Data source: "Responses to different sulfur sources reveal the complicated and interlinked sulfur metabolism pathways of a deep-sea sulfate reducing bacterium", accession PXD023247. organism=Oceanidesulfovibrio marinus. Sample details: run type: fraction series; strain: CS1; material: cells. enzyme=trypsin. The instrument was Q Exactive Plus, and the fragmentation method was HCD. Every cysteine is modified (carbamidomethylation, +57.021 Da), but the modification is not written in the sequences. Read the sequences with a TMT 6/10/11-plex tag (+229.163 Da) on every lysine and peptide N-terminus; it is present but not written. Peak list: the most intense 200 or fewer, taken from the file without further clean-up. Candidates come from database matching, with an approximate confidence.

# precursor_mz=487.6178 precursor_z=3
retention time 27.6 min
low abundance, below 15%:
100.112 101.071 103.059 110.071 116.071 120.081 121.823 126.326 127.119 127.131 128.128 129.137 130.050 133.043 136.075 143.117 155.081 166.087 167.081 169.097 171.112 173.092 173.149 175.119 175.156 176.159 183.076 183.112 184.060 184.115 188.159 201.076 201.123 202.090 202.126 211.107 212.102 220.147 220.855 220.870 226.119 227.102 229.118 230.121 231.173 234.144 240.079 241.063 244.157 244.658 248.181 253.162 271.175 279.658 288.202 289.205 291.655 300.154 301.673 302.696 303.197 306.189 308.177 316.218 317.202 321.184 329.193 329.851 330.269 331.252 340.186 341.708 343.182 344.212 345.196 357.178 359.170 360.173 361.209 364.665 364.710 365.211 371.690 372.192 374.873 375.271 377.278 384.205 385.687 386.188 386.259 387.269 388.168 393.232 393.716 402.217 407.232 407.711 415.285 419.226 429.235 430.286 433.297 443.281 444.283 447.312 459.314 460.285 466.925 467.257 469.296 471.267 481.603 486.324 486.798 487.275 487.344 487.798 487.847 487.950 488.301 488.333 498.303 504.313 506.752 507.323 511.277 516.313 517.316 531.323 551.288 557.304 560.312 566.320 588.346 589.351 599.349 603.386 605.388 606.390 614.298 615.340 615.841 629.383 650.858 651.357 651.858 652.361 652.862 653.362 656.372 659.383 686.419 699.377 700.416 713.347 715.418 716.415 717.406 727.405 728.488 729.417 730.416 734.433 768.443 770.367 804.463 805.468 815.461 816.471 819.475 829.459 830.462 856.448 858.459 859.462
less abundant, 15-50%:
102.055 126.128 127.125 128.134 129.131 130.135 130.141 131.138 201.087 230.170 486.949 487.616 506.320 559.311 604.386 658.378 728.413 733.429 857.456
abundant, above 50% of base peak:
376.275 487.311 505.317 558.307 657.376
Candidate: NVDVAEVEK - confident, 99%
PTMs: only the fixed ones; Formula: C58[13C]8H111N13[15N]2O21; Backbone bonds with an ion: 8 of 8; Taxon: Oceanidesulfovibrio marinus; Observed mass: 1459.832 Da; Stretches of unproven order: none
Annotated peaks: 505.317: y2, 558.307: b3, 376.275: y1, 657.376: b4, 728.413: b5, 857.456: b6, 604.386: y3, 102.055: Imm-E, 230.170: whole tag, 130.135: reporter, 128.134: reporter, 127.125: reporter, 126.128: reporter, 130.141: reporter, 201.087: internal AE, 487.616: precursor+++, 506.320: y2 isotope, 559.311: b3 isotope, 733.429: y4, 129.131: reporter, 131.138: reporter, 658.378: b4 isotope, 858.459: b6 isotope, 729.417: b5 isotope, 201.123: internal EV-CO, 244.157: y2-H2O++, 377.278: y1 isotope, 605.388: y3 isotope, 715.418: y4-H2O, 443.281: b2, 344.212: b1, 173.092: internal AE-CO, 229.118: internal EV, 734.433: y4 isotope, 829.459: a6, 487.950: precursor+++ isotope, 211.107: internal EV-H2O, 629.383: a4, 716.415: y4-H2O isotope, 804.463: y5, 302.696: y3++, 700.416: a5, 231.173: whole tag isotope, 415.285: a2, 128.128: reporter, 859.462: b6 2nd isotope, 171.112: internal VA, 606.390: y3 2nd isotope, 244.658: y2-H2O++ isotope, 730.416: b5 2nd isotope, 300.154: internal VAE, 659.383: b4 2nd isotope, 127.131: reporter, 560.312: b3 2nd isotope, 143.117: internal VA-CO, 805.468: y5 isotope, 202.090: internal AE isotope, 127.119: reporter, 830.462: a6 isotope, 507.323: y2 2nd isotope, 253.162: y2++, 183.076: internal AE-H2O, 103.059: Imm-E isotope, 316.218: a1, 230.121: internal EV isotope, 129.137: reporter, 444.283: b2 isotope, 303.197: y3++ isotope, 202.126: internal EV-CO isotope